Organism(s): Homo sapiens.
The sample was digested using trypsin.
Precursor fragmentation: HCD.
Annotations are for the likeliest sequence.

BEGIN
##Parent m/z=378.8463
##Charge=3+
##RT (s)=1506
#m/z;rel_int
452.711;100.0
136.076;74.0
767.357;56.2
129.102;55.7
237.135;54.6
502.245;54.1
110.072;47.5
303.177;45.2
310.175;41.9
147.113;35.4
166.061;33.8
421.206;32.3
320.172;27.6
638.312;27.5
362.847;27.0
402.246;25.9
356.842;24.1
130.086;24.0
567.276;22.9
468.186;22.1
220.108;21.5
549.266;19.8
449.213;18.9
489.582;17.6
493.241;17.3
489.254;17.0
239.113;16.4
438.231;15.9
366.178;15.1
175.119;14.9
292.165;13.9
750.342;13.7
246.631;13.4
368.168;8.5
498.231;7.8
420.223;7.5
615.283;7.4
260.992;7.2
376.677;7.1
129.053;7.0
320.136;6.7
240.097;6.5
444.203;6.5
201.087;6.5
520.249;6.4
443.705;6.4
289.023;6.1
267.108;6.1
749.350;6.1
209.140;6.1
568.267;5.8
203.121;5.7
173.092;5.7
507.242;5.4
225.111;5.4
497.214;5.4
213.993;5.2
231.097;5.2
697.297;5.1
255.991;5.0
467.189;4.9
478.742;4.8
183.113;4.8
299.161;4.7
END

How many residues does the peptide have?
9 residues.

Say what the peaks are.
immonium H at 110.072; y1-H2O at 129.102; y1-NH3 at 130.086; immonium Y at 136.076; y1 at 147.113; int(EA-CO) at 173.092; int(EA) at 201.087; a2 at 203.121; int(VH-CO) at 209.140; int(VH) at 237.135; int(HE-CO) at 239.113; int(HE) at 267.108; y2-H2O at 292.165; y2 at 310.175; int(VHE) at 366.178; y3-H2O at 420.223; y3-NH3 at 421.206; y3 at 438.231; y7-H2O^2+ at 443.705; y7-NH3^2+ at 444.203; y7^2+ at 452.711; int(HEAE) at 467.189; y8-H2O^2+ at 493.241; b4 at 497.214; y8^2+ at 502.245; y4-H2O at 549.266; y4 at 567.276; y5 at 638.312; b6 at 697.297; y6-H2O at 749.350; y6 at 767.357

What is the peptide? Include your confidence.
MVHEAEQYK, 0.99

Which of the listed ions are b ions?
b4 and b6.

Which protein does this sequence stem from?
Heat shock 70 kDa protein 6 (HSPA6, P17066), residues 520 to 528.